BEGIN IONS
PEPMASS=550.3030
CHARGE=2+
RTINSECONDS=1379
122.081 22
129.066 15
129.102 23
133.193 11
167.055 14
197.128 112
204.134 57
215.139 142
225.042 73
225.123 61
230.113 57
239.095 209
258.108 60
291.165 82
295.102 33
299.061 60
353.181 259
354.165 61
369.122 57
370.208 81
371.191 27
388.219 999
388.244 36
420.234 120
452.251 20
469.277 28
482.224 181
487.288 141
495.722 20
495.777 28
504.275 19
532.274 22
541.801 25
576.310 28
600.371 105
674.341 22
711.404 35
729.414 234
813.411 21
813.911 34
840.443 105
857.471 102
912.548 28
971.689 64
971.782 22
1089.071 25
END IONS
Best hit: ELQELVPSGK
Est. probability: 99%
Elemental formula: C48H82N12O17
Calculated monoisotopic mass: 1098.5921 Da
Error: -0.6 ppm
Share of listed intensity explained: 77%
Bonds covered: 7 of 9
From protein: Actin (SS50377_15845, V6LIA4)
Taxon: Spironucleus salmonicida
Neutral mass: 1098.591 Da
Peak assignments:
129.102 → y1-H2O
197.128 → internal VP
204.134 → y2
215.139 → a2
225.123 → b2-H2O
230.113 → internal QE-CO
258.108 → internal QE
291.165 → y3
353.181 → b3-H2O
354.165 → b3-NH3
370.208 → y4-H2O
371.191 → b3
388.219 → y4
420.234 → y8-H2O^2
469.277 → y5-H2O
482.224 → b4-H2O
487.288 → y5
600.371 → y6
711.404 → y7-H2O
729.414 → y7
840.443 → y8-NH3
857.471 → y8

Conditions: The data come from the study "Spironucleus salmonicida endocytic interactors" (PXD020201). Taxonomy: Spironucleus salmonicida. Native anti-HA co-immunoprecipitation from wild-type and HA-CHC transgenic S. salmonicida trophozoites without cross-linking; SDS-PAGE, Instant blue staining, in-gel trypsin digestion; label-free LC-MS/MS on Orbitrap Fusion Lumos; Scaffold spectral-count filtering. Conditions of this sample: extract: native anti-HA co-immunoprecipitation eluate. Proteins were cut into peptides with trypsin. Instrument = Orbitrap Fusion Lumos.